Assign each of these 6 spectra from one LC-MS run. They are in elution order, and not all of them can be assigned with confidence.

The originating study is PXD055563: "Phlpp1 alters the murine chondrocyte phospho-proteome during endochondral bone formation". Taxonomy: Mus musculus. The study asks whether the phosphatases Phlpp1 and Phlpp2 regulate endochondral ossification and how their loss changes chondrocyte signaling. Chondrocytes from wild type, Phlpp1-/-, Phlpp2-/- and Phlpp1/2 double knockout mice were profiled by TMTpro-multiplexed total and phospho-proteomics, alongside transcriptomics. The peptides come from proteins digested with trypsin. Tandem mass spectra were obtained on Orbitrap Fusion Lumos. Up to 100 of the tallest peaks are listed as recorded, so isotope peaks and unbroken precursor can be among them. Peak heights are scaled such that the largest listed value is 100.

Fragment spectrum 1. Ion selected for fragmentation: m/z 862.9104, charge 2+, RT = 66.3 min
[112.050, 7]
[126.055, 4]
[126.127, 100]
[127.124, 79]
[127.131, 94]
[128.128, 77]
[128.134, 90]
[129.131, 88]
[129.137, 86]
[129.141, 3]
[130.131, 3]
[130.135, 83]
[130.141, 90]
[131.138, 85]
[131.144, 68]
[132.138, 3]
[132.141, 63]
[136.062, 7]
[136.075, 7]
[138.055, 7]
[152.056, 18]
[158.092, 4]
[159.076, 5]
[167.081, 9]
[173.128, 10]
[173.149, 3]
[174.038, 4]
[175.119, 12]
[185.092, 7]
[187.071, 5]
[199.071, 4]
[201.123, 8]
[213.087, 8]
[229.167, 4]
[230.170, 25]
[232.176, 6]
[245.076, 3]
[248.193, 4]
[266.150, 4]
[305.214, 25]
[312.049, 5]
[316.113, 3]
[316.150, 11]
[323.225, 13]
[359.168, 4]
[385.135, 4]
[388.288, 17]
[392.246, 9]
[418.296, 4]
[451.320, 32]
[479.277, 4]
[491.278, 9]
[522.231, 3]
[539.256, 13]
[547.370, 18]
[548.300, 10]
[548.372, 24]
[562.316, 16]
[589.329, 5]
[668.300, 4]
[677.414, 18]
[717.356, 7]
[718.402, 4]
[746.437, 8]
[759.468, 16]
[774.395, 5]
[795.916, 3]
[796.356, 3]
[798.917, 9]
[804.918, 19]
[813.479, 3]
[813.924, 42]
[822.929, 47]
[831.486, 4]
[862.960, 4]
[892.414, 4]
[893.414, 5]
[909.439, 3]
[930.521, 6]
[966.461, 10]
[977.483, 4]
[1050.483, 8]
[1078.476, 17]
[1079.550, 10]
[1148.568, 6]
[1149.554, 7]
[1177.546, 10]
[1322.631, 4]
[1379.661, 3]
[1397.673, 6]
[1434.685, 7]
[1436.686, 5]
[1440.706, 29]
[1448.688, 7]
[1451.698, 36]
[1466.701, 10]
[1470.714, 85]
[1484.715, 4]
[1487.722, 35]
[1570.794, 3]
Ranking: {"[+304.2071]-SSS[+79.9663]LGLQEYNSR": 0.98}
Elemental formula: C63[13C]7H115N18[15N]2O28P | Calculated mass: 1723.8103 Da | Matched intensity: 62%
Annotated peaks:
y1 175.12
y4 539.26
y5 668.30
y6 796.36
y7 909.44
y8 966.46
y9 1079.55
b1 392.25
b2 479.28
y1-NH3 158.09
y3-NH3 359.17
y4-NH3 522.23
y7-NH3 892.41
y10-H3PO4 1148.57
b3-H3PO4 548.30
b5-H3PO4 718.40
b6-H3PO4 831.49
precursor-H3PO4²⁺ 813.92
Imm-Y 136.08
tag ion 305.21
reporter ion 126.13
reporter ion 127.12
reporter ion 127.13
reporter ion 128.13
reporter ion 128.13
reporter ion 129.13
reporter ion 129.14
reporter ion 129.14
reporter ion 130.13
reporter ion 130.14
reporter ion 130.14
reporter ion 131.14
reporter ion 131.14
reporter ion 132.14
reporter ion 132.14

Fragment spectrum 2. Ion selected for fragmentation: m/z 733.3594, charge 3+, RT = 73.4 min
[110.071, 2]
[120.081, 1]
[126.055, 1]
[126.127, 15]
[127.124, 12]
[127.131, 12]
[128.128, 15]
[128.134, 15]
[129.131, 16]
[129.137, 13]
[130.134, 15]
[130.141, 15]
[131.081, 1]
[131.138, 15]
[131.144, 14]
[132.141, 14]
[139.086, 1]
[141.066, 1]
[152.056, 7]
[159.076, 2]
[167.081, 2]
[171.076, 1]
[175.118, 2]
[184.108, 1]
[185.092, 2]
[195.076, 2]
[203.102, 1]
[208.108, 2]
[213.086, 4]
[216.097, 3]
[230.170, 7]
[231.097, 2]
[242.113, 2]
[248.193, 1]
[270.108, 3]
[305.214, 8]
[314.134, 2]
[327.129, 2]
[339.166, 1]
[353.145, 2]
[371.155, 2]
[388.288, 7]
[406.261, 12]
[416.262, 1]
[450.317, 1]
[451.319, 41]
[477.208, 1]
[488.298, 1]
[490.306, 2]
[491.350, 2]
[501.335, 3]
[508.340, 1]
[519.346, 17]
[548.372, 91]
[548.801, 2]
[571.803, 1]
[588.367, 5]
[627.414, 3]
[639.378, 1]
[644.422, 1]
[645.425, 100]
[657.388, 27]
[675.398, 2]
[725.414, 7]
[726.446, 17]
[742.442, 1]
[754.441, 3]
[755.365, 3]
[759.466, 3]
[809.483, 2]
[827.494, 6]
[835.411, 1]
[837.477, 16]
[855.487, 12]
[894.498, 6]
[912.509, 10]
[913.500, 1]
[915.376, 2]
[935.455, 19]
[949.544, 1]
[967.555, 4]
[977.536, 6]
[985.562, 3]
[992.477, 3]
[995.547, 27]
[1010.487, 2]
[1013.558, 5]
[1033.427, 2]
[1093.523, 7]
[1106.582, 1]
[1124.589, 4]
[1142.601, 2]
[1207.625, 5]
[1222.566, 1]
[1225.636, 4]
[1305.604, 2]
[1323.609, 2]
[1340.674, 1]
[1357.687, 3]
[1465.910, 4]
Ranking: {"[+304.2071]-TLS[+79.9663]S[+79.9663]PTGTETNPPK[+304.2071]": 0.45, "[+304.2071]-TLSS[+79.9663]PT[+79.9663]GTETNPPK[+304.2071]": 0.25, "[+304.2071]-TLS[+79.9663]SPT[+79.9663]GTETNPPK[+304.2071]": 0.15, "[+304.2071]-TLSS[+79.9663]PTGT[+79.9663]ETNPPK[+304.2071]": 0.05}
Annotated peaks for the first candidate:
y1 451.32
y2 548.37
y3 645.43
y4 759.47
b1 406.26
b2 519.35
y3-H2O 627.41
y4-NH3 742.44
b2-H2O 501.34
b3-H3PO4 588.37
b4-H3PO4 755.37
b6-H2O 1033.43
b7-H3PO4 1010.49
a2 491.35
internal-TG-CO 131.08
internal-TG-H2O 141.07
internal-TG 159.08
internal-TE-CO 203.10
internal-TE-H2O 213.09
internal-TN 216.10
internal-TE 231.10
tag ion 305.21
reporter ion 126.13
reporter ion 127.12
reporter ion 127.13
reporter ion 128.13
reporter ion 128.13
reporter ion 129.13
reporter ion 129.14
reporter ion 130.13
reporter ion 130.14
reporter ion 131.14
reporter ion 131.14
reporter ion 132.14

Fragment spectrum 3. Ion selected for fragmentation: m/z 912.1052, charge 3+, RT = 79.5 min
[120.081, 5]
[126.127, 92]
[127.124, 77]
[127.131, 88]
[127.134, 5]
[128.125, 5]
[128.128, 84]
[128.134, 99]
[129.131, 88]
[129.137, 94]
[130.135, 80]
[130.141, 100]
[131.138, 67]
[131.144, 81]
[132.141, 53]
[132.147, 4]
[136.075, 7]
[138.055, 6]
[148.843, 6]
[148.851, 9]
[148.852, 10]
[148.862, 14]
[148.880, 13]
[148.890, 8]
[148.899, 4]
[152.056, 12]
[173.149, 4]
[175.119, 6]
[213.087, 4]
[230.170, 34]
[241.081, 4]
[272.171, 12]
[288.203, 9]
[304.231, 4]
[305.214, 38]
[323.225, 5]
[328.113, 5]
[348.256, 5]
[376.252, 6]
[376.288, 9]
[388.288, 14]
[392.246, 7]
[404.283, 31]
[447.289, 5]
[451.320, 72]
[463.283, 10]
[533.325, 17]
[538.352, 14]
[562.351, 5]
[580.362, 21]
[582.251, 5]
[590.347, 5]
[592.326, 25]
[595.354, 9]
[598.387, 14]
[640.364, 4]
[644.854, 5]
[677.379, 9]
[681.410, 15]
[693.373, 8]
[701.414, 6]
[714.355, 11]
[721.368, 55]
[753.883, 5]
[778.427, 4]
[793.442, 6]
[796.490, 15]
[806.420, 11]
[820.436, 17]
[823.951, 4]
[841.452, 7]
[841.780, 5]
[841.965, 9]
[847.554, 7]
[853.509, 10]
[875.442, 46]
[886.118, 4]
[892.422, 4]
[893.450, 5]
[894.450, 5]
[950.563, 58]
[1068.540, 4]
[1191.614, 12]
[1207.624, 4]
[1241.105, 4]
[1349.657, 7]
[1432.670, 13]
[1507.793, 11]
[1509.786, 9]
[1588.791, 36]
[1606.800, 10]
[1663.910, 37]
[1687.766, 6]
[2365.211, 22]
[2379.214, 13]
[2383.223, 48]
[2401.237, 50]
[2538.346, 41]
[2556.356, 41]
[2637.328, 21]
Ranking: {"[+304.2071]-VEGSES[+79.9663]PYVDRT[+79.9663]PGPTFK[+304.2071]": 0.95}
Elemental formula: C103[13C]14H184N24[15N]4O42P2 | Calculated mass: 2733.2949 Da | Matched intensity: 64%
Annotated peaks:
y1 451.32
y2 598.39
y4 796.49
y5 853.51
y6 950.56
b1 404.28
b2 533.33
b3 590.35
b4 677.38
b5 806.42
y8-H3PO4²⁺ 595.35
y12-H3PO4 1663.91
b6-H3PO4 875.44
b10-H3PO4 1349.66
b13-H3PO4²⁺ 892.42
a1 376.29
a3 562.35
a5 778.43
Imm-F 120.08
Imm-Y 136.08
tag ion 305.21
reporter ion 126.13
reporter ion 127.12
reporter ion 127.13
reporter ion 127.13
reporter ion 128.13
reporter ion 128.13
reporter ion 128.13
reporter ion 129.13
reporter ion 129.14
reporter ion 130.14
reporter ion 130.14
reporter ion 131.14
reporter ion 131.14
reporter ion 132.14
reporter ion 132.15

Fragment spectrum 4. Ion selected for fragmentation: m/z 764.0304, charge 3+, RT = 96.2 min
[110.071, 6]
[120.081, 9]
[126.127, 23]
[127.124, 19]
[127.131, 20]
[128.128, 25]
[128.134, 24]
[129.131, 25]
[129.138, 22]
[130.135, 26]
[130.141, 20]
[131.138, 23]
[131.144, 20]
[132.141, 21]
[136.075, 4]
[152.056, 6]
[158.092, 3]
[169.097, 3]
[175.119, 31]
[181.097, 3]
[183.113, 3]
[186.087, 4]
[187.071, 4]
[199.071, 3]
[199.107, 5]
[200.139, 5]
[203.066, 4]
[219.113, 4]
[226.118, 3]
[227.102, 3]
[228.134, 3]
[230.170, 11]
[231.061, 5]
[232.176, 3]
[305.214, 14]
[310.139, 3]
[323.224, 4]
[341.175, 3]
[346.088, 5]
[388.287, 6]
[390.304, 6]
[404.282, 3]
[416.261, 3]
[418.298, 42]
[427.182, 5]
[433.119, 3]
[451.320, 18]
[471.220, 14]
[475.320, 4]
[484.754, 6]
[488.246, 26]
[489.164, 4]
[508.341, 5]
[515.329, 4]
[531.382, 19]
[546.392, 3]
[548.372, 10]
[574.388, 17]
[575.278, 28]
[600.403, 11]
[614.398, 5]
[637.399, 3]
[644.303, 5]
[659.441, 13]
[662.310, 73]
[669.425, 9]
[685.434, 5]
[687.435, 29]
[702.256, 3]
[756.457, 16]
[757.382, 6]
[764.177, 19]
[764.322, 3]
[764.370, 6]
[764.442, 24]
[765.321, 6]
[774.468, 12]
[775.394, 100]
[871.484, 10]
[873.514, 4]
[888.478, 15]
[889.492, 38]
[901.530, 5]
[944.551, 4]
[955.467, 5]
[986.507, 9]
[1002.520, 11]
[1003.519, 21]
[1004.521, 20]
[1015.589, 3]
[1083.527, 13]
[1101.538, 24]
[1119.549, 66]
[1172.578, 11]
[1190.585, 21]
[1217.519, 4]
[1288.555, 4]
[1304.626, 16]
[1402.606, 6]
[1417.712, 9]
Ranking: {"[+304.2071]-LLS[+79.9663]SSDDDANILSSPTDR": 0.50, "[+304.2071]-LLSSS[+79.9663]DDDANILSSPTDR": 0.25, "[+304.2071]-LLSS[+79.9663]SDDDANILSSPTDR": 0.25}
Annotated peaks for the first candidate:
y1 175.12
y4 488.25
y5 575.28
y6 662.31
y7 775.39
y8 888.48
y9 1002.52
b1 418.30
b2 531.38
b8 1217.52
b9 1288.56
b10 1402.61
y1-NH3 158.09
y4-NH3 471.22
y6-H2O 644.30
y7-H2O 757.38
b3-H3PO4 600.40
b4-H3PO4 687.44
b5-H3PO4 774.47
b6-H3PO4 889.49
b8-H3PO4 1119.55
b9-H3PO4 1190.59
b10-H3PO4 1304.63
b11-H3PO4 1417.71
a1 390.30
internal-PT-H2O 181.10
internal-AN 186.09
internal-DA 187.07
internal-PT 199.11
internal-NI-CO 200.14
internal-SD 203.07
internal-NI 228.13
internal-DD 231.06
internal-DDD 346.09
internal-SDDD 433.12
tag ion 305.21
reporter ion 126.13
reporter ion 127.12
reporter ion 127.13
reporter ion 128.13
reporter ion 128.13
reporter ion 129.13
reporter ion 129.14
reporter ion 130.14
reporter ion 130.14
reporter ion 131.14
reporter ion 131.14
reporter ion 132.14

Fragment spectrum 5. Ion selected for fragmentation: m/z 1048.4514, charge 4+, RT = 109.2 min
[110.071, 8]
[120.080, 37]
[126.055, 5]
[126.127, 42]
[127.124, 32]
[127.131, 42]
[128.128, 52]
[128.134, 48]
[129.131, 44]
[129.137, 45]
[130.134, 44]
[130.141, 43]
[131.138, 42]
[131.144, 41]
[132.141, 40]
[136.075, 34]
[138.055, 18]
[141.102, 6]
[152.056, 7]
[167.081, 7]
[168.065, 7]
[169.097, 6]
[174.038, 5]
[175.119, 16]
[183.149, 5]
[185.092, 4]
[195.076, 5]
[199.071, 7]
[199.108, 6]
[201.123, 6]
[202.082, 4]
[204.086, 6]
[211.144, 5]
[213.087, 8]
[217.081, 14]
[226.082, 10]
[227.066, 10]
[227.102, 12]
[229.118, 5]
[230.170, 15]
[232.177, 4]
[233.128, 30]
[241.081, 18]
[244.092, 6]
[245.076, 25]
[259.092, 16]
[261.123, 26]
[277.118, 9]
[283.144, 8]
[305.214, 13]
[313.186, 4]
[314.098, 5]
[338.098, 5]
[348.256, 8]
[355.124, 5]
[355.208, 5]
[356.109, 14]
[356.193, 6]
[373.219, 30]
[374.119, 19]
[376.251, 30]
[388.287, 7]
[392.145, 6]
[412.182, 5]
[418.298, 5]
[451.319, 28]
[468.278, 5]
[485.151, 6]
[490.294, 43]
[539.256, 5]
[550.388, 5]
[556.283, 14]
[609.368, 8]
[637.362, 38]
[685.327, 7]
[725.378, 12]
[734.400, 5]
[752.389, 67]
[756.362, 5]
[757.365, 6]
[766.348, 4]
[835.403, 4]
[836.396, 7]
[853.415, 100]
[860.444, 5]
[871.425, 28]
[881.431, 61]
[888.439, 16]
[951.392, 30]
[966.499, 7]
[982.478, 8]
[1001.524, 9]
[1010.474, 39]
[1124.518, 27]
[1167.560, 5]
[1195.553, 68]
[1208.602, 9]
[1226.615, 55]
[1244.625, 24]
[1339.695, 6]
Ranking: {"[+304.2071]-ANFDEENAYFEDEEEDSSNVDLPYIPAENS[+79.9663]PTR": 0.99}
Elemental formula: C171[13C]7H258N41[15N]2O72P | Calculated mass: 4189.7762 Da | Matched intensity: 82%
Annotated peaks:
y1 175.12
y3 373.22
y8 951.39
b1 376.25
b2 490.29
b3 637.36
b4 752.39
b5 881.43
b6 1010.47
b7 1124.52
b8 1195.55
y3-H2O 355.21
y3-NH3 356.19
y5-H3PO4 556.28
y6-H3PO4 685.33
y7-H3PO4 756.36
y8-H3PO4 853.42
y9-H3PO4 966.50
y11-H3PO4 1226.62
y12-H3PO4 1339.70
a1 348.26
a3 609.37
a6 982.48
a8 1167.56
internal-PA-CO 141.10
internal-PA 169.10
internal-LP-CO 183.15
internal-PT 199.11
internal-DL-CO 201.12
internal-SN 202.08
internal-LP 211.14
internal-DE-CO 217.08
internal-EN-H2O 226.08
internal-DE-H2O 227.07
internal-DL 229.12
internal-PY-CO 233.13
internal-EE-H2O 241.08
internal-EN 244.09
internal-DE 245.08
internal-EE 259.09
internal-PY 261.12
internal-FE 277.12
internal-DEE-H2O 356.11
internal-DEE 374.12
internal-FDE 392.15
internal-PAEN 412.18
Imm-F 120.08
Imm-Y 136.08
tag ion 305.21
reporter ion 126.13
reporter ion 127.12
reporter ion 127.13
reporter ion 128.13
reporter ion 128.13
reporter ion 129.13
reporter ion 129.14
reporter ion 130.13
reporter ion 130.14
reporter ion 131.14
reporter ion 131.14
reporter ion 132.14

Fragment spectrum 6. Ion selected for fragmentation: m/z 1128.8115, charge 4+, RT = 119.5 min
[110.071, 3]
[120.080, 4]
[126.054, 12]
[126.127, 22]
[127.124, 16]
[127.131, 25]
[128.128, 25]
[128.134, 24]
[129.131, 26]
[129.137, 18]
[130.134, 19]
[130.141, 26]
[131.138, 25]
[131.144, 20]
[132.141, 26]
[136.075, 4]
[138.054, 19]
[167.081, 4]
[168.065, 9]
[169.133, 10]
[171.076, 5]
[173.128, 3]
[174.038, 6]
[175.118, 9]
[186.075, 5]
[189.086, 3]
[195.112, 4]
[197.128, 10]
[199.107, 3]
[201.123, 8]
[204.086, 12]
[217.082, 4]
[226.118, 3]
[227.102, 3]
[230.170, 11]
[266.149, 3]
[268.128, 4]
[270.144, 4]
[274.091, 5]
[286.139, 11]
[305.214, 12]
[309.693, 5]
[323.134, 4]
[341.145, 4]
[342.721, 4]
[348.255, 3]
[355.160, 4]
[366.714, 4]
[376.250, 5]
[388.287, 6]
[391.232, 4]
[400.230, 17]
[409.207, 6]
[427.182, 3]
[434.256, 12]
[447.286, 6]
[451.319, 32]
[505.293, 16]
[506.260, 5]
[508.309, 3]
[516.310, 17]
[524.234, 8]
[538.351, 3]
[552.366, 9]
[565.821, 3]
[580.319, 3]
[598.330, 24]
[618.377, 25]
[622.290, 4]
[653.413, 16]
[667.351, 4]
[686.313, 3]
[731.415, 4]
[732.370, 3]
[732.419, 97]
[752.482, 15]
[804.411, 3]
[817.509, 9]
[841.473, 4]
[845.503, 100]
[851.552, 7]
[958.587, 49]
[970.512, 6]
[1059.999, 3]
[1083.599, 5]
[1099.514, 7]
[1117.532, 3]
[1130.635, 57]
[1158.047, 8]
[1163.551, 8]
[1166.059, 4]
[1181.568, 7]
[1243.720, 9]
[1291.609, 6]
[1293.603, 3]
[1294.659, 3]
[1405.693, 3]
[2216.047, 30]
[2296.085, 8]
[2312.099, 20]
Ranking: {"[+304.2071]-EALNIIGDISTSTVSTPVPPPVDDTWLQNTSGHS[+79.9663]PTPQR": 0.85, "none of these": 0.15}
Elemental formula: C187[13C]7H309N50[15N]2O69P | Calculated mass: 4511.2182 Da | Matched intensity: 70%
Annotated peaks:
y1 175.12
y3 400.23
y5 598.33
b1 434.26
b2 505.29
b3 618.38
b4 732.42
b5 845.50
b6 958.59
b8 1130.64
b9 1243.72
y5-H2O 580.32
y6-H3PO4 667.35
y7-H3PO4 804.41
y11-H3PO4 1163.55
y12-H3PO4 1291.61
y21-H3PO4 2312.10
a5 817.51
internal-PV-CO 169.13
internal-ST-H2O 171.08
internal-IS-CO 173.13
internal-ST 189.09
internal-PP 195.11
internal-PV 197.13
internal-TP 199.11
internal-IS 201.12
internal-DT 217.08
internal-PQ 226.12
internal-IGD 286.14
internal-PVPP 391.23
internal-PPVD 409.21
internal-PVDD 427.18
internal-PPPVD 506.26
internal-PPVDD 524.23
Imm-H 110.07
tag ion 305.21
reporter ion 126.13
reporter ion 127.12
reporter ion 127.13
reporter ion 128.13
reporter ion 128.13
reporter ion 129.13
reporter ion 129.14
reporter ion 130.13
reporter ion 130.14
reporter ion 131.14
reporter ion 131.14
reporter ion 132.14